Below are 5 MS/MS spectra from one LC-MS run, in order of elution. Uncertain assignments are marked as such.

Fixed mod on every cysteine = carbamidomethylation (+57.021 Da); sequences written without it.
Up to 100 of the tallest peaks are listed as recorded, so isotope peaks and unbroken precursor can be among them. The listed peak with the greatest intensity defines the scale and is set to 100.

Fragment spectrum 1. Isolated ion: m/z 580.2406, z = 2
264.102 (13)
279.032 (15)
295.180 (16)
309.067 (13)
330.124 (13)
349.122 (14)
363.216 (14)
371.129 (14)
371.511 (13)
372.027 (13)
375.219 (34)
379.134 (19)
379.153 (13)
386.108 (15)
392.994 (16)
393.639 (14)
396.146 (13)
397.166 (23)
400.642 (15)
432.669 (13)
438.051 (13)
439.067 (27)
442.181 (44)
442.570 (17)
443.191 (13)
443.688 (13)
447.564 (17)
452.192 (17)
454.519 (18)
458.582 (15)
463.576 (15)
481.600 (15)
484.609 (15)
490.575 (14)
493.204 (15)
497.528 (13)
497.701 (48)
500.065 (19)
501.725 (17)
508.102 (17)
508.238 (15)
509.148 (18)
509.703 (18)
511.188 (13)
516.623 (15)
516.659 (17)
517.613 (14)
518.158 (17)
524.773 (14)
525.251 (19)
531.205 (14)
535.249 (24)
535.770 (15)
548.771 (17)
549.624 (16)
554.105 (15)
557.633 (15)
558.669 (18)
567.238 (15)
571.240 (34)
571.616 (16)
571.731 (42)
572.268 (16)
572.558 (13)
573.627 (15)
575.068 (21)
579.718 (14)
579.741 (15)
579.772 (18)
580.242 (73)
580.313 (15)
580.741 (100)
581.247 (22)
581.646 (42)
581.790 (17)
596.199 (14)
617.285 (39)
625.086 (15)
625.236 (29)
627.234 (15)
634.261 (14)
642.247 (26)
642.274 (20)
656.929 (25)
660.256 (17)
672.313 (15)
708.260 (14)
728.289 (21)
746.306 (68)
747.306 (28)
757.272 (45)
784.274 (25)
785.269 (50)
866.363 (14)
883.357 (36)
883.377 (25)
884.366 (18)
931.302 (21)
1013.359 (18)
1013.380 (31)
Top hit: FEHN(-nh3)NCLDK (confidence 35%); else FEHNN(-nh3)CLDK (confidence 10%); else something unlisted (confidence 55%)
The fragments leave the site open.
Peak identities (best match): 580.741 p^2 iso1, 580.242 p^2, 746.306 y6, 785.269 b6, 497.701 y8-H2O^2, 757.272 a6, 442.181 y7^2, 571.731 p-NH3^2, 375.219 y3, 571.240 p-H2O^2, 1013.380 b8, 625.236 b5, 747.306 y6 iso1, 883.377 y7, 535.249 y4, 581.247 p^2 iso2, 728.289 y6-H2O, 349.122 int. HN(-nh3)N, 866.363 y7-NH3, 511.188 b4

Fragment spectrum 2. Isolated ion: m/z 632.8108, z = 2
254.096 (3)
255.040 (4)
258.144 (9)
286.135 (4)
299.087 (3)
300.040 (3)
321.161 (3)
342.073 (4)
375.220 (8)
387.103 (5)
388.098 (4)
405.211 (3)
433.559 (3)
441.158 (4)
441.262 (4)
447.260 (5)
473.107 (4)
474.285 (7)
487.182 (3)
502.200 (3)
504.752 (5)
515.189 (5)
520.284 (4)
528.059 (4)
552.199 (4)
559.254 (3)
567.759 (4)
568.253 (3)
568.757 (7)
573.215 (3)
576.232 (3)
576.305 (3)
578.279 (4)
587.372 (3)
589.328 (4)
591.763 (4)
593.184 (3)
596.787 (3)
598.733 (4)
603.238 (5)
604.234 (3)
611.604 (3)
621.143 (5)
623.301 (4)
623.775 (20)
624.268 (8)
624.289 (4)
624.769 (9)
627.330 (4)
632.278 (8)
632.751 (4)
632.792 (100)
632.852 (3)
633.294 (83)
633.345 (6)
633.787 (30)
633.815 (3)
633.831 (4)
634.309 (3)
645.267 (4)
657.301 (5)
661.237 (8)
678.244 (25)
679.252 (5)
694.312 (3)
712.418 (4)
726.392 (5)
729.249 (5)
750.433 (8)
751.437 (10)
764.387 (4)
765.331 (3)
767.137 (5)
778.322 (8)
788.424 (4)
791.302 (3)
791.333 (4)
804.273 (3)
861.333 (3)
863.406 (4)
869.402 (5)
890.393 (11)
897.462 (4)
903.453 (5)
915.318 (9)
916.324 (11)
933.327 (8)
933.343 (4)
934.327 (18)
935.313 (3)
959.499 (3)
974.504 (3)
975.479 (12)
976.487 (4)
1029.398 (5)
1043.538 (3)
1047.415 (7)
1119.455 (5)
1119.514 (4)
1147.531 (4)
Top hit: (pyro)-EDCKYIVVEK (confidence 35%); else something unlisted (confidence 65%)
Peak identities: 678.244 b5, 890.393 b7, 258.144 y2-H2O, 750.433 y6, 375.220 y3, 474.285 y4, 515.189 b4, 679.252 b5 iso1, 624.289 p-NH3^2, 791.333 b6, 587.372 y5

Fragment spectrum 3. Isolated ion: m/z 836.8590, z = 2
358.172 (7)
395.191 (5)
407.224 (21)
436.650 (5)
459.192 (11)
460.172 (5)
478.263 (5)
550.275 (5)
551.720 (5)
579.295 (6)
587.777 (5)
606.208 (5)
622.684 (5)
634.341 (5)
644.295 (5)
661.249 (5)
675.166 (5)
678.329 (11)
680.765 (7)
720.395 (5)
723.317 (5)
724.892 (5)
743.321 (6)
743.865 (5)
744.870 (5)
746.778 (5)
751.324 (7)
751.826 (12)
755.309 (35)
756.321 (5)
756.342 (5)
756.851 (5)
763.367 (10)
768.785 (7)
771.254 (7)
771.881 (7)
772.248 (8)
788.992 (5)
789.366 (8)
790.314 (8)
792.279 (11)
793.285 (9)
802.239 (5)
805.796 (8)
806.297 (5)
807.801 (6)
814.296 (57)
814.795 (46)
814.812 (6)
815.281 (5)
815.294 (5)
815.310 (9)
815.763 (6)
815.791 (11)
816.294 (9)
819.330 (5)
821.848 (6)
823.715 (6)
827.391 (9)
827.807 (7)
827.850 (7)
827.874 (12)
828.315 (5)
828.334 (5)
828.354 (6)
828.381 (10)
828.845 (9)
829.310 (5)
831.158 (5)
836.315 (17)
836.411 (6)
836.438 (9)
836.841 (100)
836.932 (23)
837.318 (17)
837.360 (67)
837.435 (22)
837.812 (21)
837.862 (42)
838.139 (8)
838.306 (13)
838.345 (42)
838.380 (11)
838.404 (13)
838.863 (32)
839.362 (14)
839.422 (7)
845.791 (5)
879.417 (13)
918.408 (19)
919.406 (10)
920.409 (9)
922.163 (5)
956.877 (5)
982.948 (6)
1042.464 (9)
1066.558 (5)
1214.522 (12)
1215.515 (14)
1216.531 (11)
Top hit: GNWTGDYQDGTAPYK (confidence 90%)
Formula: C74H101N19O26
Precursor mass error: -7.8 ppm
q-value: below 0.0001
Peptide ends: one end was not made by the enzyme
Peak identities: 407.224 y3, 1215.515 y11 iso1, 879.417 y8, 751.826 y13^2 iso1, 1214.522 y11, 459.192 b4, 1042.464 y9, 751.324 y13^2, 827.850 p-H2O^2, 579.295 y5, 828.334 p-NH3^2, 478.263 y4

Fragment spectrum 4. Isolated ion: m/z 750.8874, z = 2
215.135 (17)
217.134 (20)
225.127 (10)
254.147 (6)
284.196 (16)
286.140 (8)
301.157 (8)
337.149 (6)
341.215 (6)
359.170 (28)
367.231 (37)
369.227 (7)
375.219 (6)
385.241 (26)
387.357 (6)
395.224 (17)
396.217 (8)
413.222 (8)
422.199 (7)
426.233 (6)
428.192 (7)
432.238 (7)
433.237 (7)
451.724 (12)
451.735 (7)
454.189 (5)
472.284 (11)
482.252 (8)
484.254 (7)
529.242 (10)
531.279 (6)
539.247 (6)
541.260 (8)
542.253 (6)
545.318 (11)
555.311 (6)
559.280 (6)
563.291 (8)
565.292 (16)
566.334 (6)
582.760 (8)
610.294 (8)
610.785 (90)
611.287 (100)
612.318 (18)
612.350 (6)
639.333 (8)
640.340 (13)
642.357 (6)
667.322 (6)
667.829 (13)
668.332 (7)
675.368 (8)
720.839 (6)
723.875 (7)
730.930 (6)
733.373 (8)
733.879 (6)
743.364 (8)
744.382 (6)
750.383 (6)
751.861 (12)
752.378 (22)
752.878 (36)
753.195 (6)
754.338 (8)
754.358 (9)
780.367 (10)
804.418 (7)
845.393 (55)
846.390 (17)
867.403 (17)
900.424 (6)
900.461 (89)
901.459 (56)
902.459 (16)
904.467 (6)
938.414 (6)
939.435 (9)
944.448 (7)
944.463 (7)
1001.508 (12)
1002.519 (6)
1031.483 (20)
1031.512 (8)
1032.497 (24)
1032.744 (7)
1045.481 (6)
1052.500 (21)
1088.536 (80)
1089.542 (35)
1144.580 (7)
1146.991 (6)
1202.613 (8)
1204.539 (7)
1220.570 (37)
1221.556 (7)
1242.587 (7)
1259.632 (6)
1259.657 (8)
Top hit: ELGISTPEELGLDK (confidence 90%)
Formula: C65H109N15O25
Precursor mass error: -7.8 ppm
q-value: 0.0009
Peptide ends: one end was not made by the enzyme
Peak identities: 900.461 y8, 1088.536 y10, 901.459 y8 iso1, 1089.542 y10 iso1, 395.224 b4-H2O, 215.135 a2, 902.459 y8 iso2, 1001.508 y9, 545.318 y5, 225.127 b2-H2O, 482.252 b5-H2O, 432.238 y4, 1002.519 y9 iso1, 375.219 y3

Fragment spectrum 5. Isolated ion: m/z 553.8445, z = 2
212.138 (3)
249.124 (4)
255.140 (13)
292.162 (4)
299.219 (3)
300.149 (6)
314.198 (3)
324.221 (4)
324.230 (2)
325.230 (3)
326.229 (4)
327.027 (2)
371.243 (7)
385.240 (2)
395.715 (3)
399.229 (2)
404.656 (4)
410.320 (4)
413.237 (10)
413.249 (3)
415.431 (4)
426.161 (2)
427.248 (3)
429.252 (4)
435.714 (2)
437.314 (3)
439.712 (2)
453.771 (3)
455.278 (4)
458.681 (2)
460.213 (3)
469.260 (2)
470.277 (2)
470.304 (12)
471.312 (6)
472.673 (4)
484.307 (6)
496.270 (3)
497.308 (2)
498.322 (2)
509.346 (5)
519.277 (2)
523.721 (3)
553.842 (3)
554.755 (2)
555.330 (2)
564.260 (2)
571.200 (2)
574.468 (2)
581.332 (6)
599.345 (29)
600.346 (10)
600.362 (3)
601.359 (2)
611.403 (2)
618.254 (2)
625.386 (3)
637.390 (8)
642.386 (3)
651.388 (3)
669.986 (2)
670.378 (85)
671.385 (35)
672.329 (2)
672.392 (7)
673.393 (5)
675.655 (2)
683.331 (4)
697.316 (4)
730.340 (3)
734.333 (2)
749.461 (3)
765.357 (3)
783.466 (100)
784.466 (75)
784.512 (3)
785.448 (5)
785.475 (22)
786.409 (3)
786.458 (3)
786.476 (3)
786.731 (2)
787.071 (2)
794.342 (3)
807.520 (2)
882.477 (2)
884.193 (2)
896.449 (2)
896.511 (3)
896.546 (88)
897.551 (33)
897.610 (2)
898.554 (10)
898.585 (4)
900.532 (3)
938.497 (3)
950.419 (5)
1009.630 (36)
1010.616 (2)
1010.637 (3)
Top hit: PLILAEVVPR (confidence 99%)
Formula: C52H91N13O13
Precursor mass error: -10.4 ppm
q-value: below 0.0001
Peak identities: 783.466 y7, 896.546 y8, 670.378 y6, 784.466 y7 iso1, 1009.630 y9, 671.385 y6 iso1, 897.551 y8 iso1, 599.345 y5, 785.475 y7 iso2, 255.140 y2-NH3, 470.304 y4, 898.554 y8 iso2, 600.346 y5 iso1, 413.237 int. LAEV, 637.390 b6, 371.243 y3, 672.392 y6 iso2, 471.312 y4 iso1, 581.332 y5-H2O, 673.393 y6 iso3, 1010.637 y9 iso1, 427.248 int. ILAE, 786.476 y7 iso3, 437.314 b4, 553.842 p^2, 324.230 b3

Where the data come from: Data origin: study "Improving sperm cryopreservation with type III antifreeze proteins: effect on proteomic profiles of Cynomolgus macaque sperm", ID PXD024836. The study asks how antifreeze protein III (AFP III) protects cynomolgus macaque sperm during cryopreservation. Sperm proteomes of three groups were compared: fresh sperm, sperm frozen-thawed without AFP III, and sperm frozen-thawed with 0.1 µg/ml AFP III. Conditions of this sample: organism: Macaca fascicularis; material: sperm. Cleavage enzyme: trypsin. Acquired on timsTOF Pro.